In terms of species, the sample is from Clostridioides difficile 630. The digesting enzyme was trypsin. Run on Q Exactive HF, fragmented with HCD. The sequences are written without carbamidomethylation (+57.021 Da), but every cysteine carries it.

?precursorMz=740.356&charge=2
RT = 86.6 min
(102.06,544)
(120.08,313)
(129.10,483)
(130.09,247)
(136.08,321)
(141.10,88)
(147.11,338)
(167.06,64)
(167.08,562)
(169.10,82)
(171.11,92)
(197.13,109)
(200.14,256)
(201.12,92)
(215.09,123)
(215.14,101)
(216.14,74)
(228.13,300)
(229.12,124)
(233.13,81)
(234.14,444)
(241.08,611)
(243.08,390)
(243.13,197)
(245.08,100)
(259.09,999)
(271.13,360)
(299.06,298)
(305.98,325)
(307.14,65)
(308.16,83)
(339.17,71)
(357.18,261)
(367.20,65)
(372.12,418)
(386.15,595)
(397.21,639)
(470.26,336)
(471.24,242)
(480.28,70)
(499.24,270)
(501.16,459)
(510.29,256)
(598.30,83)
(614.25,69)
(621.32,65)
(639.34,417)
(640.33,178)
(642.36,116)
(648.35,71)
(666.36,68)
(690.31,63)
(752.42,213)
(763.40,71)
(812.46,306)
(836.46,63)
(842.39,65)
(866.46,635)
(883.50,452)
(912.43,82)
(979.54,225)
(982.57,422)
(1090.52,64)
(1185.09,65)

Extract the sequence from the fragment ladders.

The precursor appears at m/z 740.356 with charge 2+; its neutral mass is 1478.697 Da.

Series: y; read from: C-terminus; start: water plus a proton (19.018):
y1 147.11: +128.09 = K
y2 234.14: +87.03 = S
y3 397.21: +163.07 = Y
y4 510.29: +113.08 = L/I
y5 639.34: +129.05 = E
y6 752.42: +113.08 = L/I
y7 866.46: +114.04 = N
y8 979.54: +113.08 = L/I
Subtracting the last y ion from MH+: 500.16 = residues left unassigned

b-ion ladder, read starting at the N-terminus, from a single proton (1.007):
b? 243.08: +242.07 = residues left unassigned
b? 372.12: +129.04 = E
b? 501.16: +129.04 = E
b? 614.25: +113.09 = L/I

Sequence with mass gaps: [242.07 Da]EELNLELYSK. Mass does not tell L from I, so L stands for either.

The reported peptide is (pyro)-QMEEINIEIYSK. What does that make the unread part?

242.07: (pyro)-QM, 242.073 by calculation
Peptide mass: 1478.696 Da (calculated).

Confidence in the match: 0.99
Annotated peaks:
- y1, 147.11
- y2, 234.14
- y3, 397.21
- y4, 510.29
- y5, 639.34
- y6, 752.42
- y7, 866.46
- y8, 979.54
- b2, 243.08
- b3, 372.12
- b4, 501.16
- b5, 614.25
- y1-H2O, 129.10
- y1-NH3, 130.09
- y2-H2O, 216.14
- y5-H2O, 621.32
- a2, 215.09
- int(EIN-H2O), 339.17
- int(EIN), 357.18
- int(EINI), 470.26
- immonium E, 102.06
- immonium Y, 136.08